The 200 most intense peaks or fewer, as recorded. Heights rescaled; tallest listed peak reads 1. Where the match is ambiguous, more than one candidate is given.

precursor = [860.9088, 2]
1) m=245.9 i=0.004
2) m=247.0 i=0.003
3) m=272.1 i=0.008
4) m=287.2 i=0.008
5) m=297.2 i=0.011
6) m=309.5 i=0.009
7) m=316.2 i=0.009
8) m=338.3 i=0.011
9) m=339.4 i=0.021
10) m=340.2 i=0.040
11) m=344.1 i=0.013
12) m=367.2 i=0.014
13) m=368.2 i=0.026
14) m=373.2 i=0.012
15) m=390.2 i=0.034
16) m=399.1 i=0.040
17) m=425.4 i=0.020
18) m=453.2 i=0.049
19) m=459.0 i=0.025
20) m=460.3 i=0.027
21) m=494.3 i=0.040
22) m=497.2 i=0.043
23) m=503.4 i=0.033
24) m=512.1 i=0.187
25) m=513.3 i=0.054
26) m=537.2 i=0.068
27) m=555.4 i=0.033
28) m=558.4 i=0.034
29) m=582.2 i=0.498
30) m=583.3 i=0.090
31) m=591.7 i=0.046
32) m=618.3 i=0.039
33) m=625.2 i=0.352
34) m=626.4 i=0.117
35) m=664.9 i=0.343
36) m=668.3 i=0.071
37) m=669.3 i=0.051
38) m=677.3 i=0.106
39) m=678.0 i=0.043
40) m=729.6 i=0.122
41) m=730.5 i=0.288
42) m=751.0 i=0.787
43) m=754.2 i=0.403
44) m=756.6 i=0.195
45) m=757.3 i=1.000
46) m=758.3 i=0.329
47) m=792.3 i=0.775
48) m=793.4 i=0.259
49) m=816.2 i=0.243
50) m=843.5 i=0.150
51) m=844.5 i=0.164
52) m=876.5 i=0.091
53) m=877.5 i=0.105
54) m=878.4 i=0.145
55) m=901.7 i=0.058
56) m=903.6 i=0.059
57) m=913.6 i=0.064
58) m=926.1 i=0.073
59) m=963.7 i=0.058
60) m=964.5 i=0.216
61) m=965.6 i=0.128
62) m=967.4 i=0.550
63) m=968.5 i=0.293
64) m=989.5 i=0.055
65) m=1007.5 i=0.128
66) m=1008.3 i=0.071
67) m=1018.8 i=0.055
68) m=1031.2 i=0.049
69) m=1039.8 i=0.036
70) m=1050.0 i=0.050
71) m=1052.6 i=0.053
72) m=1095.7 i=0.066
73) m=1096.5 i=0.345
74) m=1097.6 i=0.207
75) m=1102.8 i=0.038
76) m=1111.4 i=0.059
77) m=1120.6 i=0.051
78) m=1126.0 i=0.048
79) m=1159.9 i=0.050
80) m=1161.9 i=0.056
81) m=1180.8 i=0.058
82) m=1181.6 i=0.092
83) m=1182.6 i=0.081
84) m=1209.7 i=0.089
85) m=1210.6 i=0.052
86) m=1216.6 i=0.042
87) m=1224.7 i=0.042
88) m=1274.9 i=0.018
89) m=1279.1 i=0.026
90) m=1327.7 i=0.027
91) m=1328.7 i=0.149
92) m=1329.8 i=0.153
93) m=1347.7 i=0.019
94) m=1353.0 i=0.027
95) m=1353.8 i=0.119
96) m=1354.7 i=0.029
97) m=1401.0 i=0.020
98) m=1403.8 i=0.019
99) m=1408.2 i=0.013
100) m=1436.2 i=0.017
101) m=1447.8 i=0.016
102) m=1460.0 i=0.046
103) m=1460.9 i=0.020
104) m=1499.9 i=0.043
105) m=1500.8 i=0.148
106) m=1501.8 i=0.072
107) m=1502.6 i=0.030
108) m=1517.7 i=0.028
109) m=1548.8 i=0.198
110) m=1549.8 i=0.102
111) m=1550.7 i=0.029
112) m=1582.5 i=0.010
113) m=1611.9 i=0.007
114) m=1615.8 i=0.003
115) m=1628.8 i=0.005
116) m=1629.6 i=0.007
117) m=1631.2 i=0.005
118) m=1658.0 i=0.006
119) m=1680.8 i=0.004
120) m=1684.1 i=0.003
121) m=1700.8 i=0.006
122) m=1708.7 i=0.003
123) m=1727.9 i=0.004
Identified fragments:
y3: 368.2
y4: 497.2
y6: 757.3
y8: 967.4
y9: 1096.5
y10: 1209.7
y13: 1548.8
b3: 399.1
b4: 512.1
b5: 625.2
b6: 754.2
b8: 964.5
b10: 1224.7
b11: 1353.8
b12: 1500.8
b4-H2O: 494.3
b4 isotope: 513.3
b5 isotope: 626.4
y6 isotope: 758.3
b8 isotope: 965.6
y8 isotope: 968.5
y9 isotope: 1097.6
y10 isotope: 1210.6
b11 isotope: 1354.7
b12 isotope: 1501.8
y13 isotope: 1549.8
Candidate: [Carbamyl]-EPELLEPIPYEFMA (0.90)
Modifications: carbamylation on the N-terminus; Molecular formula: C80H117N15O25S; Calculated monoisotopic mass: 1719.8066 Da; Precursor error: -2.0 ppm; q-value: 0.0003; Neutral mass: 1719.803 Da

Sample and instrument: The study covers Homo sapiens and Mus musculus. The proteins had been digested by trypsin. Fragment m/z values are accurate only to about 0.5.